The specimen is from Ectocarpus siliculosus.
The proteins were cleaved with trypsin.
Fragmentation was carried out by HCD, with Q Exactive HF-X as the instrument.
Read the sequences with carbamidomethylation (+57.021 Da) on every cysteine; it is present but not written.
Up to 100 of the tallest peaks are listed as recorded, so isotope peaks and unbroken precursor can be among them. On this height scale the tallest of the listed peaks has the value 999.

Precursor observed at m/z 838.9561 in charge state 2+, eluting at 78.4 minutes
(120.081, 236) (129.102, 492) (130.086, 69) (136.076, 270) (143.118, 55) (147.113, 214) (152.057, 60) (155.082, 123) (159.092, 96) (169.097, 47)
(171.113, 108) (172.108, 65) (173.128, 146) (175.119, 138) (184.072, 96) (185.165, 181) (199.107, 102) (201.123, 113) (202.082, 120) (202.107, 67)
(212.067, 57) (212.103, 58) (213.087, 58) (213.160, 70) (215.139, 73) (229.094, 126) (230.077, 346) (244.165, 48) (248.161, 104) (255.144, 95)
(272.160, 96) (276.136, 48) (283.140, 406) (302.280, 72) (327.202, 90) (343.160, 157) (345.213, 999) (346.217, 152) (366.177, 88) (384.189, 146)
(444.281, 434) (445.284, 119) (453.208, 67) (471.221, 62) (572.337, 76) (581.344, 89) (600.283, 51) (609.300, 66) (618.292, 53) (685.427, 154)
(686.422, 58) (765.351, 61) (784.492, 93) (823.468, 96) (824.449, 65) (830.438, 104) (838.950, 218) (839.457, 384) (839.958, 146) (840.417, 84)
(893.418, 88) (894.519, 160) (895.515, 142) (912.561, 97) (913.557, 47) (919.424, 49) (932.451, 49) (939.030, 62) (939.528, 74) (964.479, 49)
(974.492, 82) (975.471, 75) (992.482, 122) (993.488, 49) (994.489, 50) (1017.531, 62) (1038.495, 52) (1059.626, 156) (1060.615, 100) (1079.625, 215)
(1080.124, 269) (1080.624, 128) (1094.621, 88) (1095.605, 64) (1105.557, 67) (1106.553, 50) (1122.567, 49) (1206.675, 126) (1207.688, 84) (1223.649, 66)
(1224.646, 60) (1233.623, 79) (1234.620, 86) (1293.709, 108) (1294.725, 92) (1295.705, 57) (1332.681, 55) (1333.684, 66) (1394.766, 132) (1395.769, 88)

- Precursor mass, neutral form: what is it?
  1675.898 Da [(m/z − 1.00728) × 2].

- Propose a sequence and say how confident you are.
  PGQTSFFQVLQVPTK
Confidence: confident

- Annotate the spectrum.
  120.081 -> immonium F | 129.102 -> y1-H2O | 130.086 -> y1-NH3 | 147.113 -> y1 | 155.082 -> b2 | 171.113 -> internal PT-CO | 185.165 -> internal VL-CO | 199.107 -> internal PT | 213.160 -> internal VL | 248.161 -> y2 | 255.144 -> a3 | 276.136 -> internal FQ | 283.140 -> b3 | 327.202 -> y3-H2O | 345.213 -> y3 | 346.217 -> y3 13C | 366.177 -> b4-H2O | 384.189 -> b4 | 444.281 -> y4 | 445.284 -> y4 13C | 453.208 -> b5-H2O | 471.221 -> b5 | 572.337 -> y5 | 600.283 -> b6-H2O | 618.292 -> b6 | 685.427 -> y6 | 765.351 -> b7 | 784.492 -> y7 | 830.438 -> precursor-NH3^2 | 838.950 -> precursor^2 | 839.457 -> precursor^2 13C | 839.958 -> precursor^2 13C2 | 893.418 -> b8 | 912.561 -> y8 | 913.557 -> y8 13C | 974.492 -> b9-H2O | 975.471 -> b9-NH3 | 992.482 -> b9 | 993.488 -> b9 13C | 994.489 -> b9 13C2 | 1059.626 -> y9 | 1105.557 -> b10 | 1106.553 -> b10 13C | 1206.675 -> y10 | 1207.688 -> y10 13C | 1233.623 -> b11 | 1234.620 -> b11 13C | 1293.709 -> y11 | 1332.681 -> b12 | 1333.684 -> b12 13C | 1394.766 -> y12 | 1395.769 -> y12 13C

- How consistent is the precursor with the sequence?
  The calculated m/z equals 838.9540; accordingly, the error equals +2.6 ppm.

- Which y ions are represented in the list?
  y1, y2, y3, y4, y5, y6, y7, y8, y9, y10, y11 and y12.

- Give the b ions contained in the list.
  b2, b3, b4, b5, b6, b7, b8, b9, b10, b11 and b12.

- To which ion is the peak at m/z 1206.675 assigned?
  The annotation at m/z 1206.675 is y10, which stands for the last 10 residues (FFQVLQVPTK), charge 1+.